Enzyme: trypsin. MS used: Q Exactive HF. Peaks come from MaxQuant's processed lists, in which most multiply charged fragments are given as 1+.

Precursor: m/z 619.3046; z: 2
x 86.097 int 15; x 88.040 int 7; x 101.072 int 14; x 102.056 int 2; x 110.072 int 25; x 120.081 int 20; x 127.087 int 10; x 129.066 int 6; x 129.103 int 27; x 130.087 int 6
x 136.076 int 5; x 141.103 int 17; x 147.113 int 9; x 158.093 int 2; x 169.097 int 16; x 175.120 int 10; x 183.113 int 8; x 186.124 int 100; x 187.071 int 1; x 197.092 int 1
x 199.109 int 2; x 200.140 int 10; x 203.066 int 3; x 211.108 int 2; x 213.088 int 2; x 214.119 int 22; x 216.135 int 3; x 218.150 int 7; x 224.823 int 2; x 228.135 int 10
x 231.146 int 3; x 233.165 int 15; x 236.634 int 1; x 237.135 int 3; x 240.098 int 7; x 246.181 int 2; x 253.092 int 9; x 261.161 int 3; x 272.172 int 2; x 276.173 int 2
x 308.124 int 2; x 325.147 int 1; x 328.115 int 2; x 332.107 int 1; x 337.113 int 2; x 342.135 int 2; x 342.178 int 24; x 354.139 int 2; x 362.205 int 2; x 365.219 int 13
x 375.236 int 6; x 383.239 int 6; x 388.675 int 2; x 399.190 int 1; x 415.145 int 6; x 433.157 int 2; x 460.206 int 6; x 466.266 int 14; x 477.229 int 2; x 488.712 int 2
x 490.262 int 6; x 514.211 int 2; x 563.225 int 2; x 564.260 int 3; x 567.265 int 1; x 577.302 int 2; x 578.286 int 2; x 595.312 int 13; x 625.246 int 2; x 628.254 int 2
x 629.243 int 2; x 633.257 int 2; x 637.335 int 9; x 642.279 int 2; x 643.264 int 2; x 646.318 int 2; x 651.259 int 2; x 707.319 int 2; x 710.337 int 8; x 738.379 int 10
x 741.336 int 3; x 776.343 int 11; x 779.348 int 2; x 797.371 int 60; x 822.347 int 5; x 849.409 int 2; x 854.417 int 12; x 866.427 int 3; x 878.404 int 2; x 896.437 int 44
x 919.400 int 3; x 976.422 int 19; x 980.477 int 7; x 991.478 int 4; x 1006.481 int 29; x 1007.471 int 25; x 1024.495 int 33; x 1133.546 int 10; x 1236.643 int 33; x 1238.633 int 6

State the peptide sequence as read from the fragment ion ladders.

The uncharged mass of the precursor at m/z 619.3046 (2+) is 1236.595 Da.

y series from the C-terminal end, starting value H2O + H+ (19.018):
y1 147.113: +128.095 = K
y2 218.150: +71.037 = A
y3 365.219: +147.069 = F
y4 466.266: +101.047 = T
y5 595.312: +129.046 = E
y6 710.337: +115.025 = D
y7 797.371: +87.034 = S
y8 896.437: +99.066 = V
y9 1024.495: +128.058 = Q
Between the last y ion and the whole peptide (MH+): 213.11 = a gap consistent with G + R, or N + V

b ions read from the N-terminal end; the starting point is a proton (1.007):
b2 214.119: +213.112 = a gap consistent with G + R, or N + V
b3 342.178: +128.059 = Q

Together the steps give <gap 213.112>QVSDETFAK, with each open stretch written as its mass.

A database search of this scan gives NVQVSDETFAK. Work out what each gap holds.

213.112: NV, 213.111 by calculation
The whole peptide comes to 1236.599 Da, against 1236.595 measured.

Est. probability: 99%
Assignments:
ion	m/z
immonium D	88.040
immonium Q	101.072
immonium E	102.056
immonium F	120.081
y1-18	129.103
y1-17	130.087
y1	147.113
a2	186.124
b2-17	197.092
y2-18	200.140
int SD	203.066
b2	214.119
y2	218.150
int VQ	228.135
b3-17	325.147
int SDE	332.107
b3	342.178
y3	365.219
y7^2+	399.190
int SDET	433.157
y4	466.266
y5-18	577.302
y5-17	578.286
y5	595.312
y6	710.337
y7	797.371
y8	896.437
y9-18	1006.481
y9-17	1007.471
y9	1024.495